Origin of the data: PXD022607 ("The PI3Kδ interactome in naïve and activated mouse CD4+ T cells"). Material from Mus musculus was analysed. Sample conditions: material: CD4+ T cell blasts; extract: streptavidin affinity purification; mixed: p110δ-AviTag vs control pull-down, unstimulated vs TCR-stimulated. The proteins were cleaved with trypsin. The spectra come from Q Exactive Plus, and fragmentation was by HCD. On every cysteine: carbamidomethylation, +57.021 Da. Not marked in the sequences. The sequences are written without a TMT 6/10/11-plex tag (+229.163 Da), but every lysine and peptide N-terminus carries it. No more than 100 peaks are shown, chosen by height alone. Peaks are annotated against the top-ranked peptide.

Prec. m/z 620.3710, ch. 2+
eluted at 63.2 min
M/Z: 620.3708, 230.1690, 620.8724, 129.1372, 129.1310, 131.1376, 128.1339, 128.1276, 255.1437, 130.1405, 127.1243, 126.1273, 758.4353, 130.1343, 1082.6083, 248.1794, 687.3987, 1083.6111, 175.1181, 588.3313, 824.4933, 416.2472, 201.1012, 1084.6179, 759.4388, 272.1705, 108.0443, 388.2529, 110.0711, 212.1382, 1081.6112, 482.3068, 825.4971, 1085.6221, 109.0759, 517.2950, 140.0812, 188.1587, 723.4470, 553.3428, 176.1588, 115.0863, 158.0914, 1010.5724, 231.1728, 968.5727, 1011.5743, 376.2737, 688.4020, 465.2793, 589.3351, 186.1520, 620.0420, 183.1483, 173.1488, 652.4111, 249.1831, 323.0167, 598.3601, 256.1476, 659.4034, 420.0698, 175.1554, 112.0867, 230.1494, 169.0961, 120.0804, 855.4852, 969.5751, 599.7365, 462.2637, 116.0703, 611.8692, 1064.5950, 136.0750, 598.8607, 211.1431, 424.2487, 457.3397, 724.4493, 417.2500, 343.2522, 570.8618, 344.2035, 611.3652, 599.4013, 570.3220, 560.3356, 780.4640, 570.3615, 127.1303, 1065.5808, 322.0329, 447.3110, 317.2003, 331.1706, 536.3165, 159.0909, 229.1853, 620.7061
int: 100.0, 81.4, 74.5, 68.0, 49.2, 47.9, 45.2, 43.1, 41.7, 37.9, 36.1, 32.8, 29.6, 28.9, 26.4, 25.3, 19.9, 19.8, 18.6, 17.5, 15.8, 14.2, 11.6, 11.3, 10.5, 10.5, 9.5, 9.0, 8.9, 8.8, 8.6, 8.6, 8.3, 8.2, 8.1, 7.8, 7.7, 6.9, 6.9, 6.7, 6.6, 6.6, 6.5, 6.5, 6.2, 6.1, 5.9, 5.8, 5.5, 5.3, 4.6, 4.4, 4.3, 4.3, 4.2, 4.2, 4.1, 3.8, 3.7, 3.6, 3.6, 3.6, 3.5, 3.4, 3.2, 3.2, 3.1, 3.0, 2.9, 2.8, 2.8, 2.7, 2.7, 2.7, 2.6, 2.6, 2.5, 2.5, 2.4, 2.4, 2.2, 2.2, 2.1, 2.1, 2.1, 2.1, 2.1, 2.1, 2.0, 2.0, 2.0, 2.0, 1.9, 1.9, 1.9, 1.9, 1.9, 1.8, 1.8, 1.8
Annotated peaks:
175.1181,y1 +R
272.1705,y2 +P
482.3068,y4 +PL
553.3428,y5 +A
652.4111,y6 +V
723.4470,y7 +A
824.4933,y8 +T
416.2472,b1 +W
517.2950,b2 +T
588.3313,b3 +A
687.3987,b4 +V
758.4353,b5 +A
855.4852,b6 +P
968.5727,b7 +L
158.0914,y1-NH3
255.1437,y2-NH3
465.2793,y4-NH3
536.3165,y5-NH3
570.3220,b3-H2O
388.2529,a1
560.3356,a3
659.4034,a4
611.3652,p-H2O 2+
620.3708,p 2+
169.0961,int AP
183.1483,int PL-CO
211.1431,int PL
112.0867,imm(R-NH3)
159.0909,imm(W)
230.1690,tag ion
126.1273,tag reporter
127.1243,tag reporter
127.1303,tag reporter
128.1276,tag reporter
128.1339,tag reporter
129.1310,tag reporter
129.1372,tag reporter
130.1343,tag reporter
130.1405,tag reporter
131.1376,tag reporter
231.1728,tag ion iso1
256.1476,y2-NH3 iso1
417.2500,b1 iso1
589.3351,b3 iso1
611.8692,p-H2O 2+ iso1
620.8724,p 2+ iso1
688.4020,b4 iso1
724.4493,y7 iso1
759.4388,b5 iso1
825.4971,y8 iso1
969.5751,b7 iso1
Top candidate: WTAVAPLPR (confidence 0.99)
PTMs: only the fixed ones; Formula: C56[13C]4H95N14[15N]O13; Precursor error: -5.1 ppm; Intensity explained: 77%; Taxon: Mus musculus; Stretches of unproven order: none